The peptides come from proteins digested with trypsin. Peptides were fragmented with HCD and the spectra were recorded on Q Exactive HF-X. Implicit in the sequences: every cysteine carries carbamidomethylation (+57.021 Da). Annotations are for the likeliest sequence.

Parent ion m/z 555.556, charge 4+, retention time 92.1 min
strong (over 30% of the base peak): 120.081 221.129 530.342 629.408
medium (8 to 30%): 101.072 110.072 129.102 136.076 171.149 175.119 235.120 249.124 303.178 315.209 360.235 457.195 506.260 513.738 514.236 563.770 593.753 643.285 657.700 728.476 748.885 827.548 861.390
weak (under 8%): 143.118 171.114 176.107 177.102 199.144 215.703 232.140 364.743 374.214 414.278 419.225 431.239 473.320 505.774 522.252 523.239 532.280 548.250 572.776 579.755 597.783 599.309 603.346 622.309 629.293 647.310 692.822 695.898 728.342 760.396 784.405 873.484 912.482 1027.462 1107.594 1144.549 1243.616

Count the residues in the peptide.
Residue count: 20.

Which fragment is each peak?
175.119 -> y1 | 360.235 -> y3 | 473.320 -> y4 | 530.342 -> y5 | 629.408 -> y6 | 315.209 -> y6^2 | 728.476 -> y7 | 364.743 -> y7^2 | 827.548 -> y8 | 414.278 -> y8^2 | 603.346 -> y17^3 | 657.700 -> y18^3 | 249.124 -> b2 | 221.129 -> a2 | 143.118 -> internal-GL-CO | 171.114 -> internal-GL | 171.149 -> internal-VV-CO | 199.144 -> internal-VV | 101.072 -> immonium Q | 110.072 -> immonium H | 120.081 -> immonium F | 136.076 -> immonium Y

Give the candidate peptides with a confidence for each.
1. TFYGLHQDFPSVVVVGLGKR, 0.99
Probably co-isolated: KTCEEHQLCVVAVLPHILDTGAAGR/5 at m/z 555.69, with 232.140 -> y2 | 303.178 -> y3 | 374.214 -> y4 | 431.239 -> y5 | 647.310 -> y7 | 760.396 -> y8 | 873.484 -> y9 | 1107.594 -> y11